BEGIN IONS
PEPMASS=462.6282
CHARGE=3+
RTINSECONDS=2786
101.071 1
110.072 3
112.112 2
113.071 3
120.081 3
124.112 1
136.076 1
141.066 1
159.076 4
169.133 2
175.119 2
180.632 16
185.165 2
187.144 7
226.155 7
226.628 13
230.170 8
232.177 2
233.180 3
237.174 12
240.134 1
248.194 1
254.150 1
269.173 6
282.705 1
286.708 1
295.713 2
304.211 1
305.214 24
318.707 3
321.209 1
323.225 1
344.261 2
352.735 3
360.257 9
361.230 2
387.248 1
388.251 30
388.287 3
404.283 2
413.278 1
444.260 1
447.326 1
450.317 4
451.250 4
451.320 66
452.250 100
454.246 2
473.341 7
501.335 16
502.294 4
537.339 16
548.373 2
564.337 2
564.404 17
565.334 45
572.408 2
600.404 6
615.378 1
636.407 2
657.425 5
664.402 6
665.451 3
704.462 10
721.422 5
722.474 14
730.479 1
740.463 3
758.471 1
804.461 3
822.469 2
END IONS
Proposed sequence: (tmtpro)-M(ox)IVGTLK(tmtpro) (secure, 99%)
Precursor mass error: +1.3 ppm; Matched intensity: 64%; Cleavages seen: 6 of 6; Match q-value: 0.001; Taxon: Homo sapiens; Stretches of unproven order: none
Marked peaks: 141.066 internal GT-H2O | 159.076 internal GT | 282.705 y2++ | 305.214 cleaved tag | 352.735 y4-H2O++ | 451.320 y1 | 452.250 b1 | 501.335 b2-CH4SO | 537.339 a2 | 564.404 y2 | 565.334 b2 | 600.404 b3-CH4SO | 636.407 a3 | 657.425 b4-CH4SO | 664.402 b3 | 665.451 y3 | 704.462 y4-H2O | 721.422 b4 | 722.474 y4 | 758.471 b5-CH4SO | 804.461 b5-H2O | 822.469 b5

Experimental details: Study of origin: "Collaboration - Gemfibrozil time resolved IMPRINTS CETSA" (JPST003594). Sample origin: Homo sapiens. Sample details: strain: PC3; fraction: 17. enzyme=trypsin. Fragment spectra were generated by HCD and measured on Q Exactive.